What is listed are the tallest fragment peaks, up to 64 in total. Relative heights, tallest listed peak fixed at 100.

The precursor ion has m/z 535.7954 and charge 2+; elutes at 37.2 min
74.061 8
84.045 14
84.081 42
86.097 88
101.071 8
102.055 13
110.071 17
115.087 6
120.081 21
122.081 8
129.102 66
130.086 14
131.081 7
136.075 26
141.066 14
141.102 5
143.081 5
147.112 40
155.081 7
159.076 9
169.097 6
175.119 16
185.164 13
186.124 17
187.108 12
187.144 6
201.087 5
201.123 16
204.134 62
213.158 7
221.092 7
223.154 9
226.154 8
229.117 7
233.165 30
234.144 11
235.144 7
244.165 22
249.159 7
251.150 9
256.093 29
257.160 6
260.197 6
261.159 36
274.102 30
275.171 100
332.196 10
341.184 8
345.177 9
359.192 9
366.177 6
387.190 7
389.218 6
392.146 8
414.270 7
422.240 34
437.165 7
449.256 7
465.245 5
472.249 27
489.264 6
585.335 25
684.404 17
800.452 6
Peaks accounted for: y1 +K at 147.11; y2 +P at 244.17; y5 +GGN at 472.25; y6 +L at 585.34; y7 +V at 684.40; b2 +GT at 159.08; b3 +D at 274.10; b4 +I at 387.19; y1-H2O at 129.10; y1-NH3 at 130.09; y2-H2O at 226.15; y3-NH3 at 341.18; b2-H2O at 141.07; b3-H2O at 256.09; a2 at 131.08; a4 at 359.19; T immonium at 74.06; K-NH3 immonium at 84.08; L/I immonium at 86.10
Best hit: GTDIVLGGNPK (confident)
Modifications: none
Monoisotopic mass: 1069.5768 Da
Precursor error: -0.5 ppm
Bond coverage: 7 of 10
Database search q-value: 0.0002
Observed mass: 1069.576 Da
Order not fixed by the main ion series: G1-T2, G7-N9

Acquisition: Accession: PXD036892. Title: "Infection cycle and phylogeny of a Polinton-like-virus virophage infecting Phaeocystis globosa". Experimental condition: method: Q Exactive HF. Proteolysis: trypsin. Fragmentation | HCD.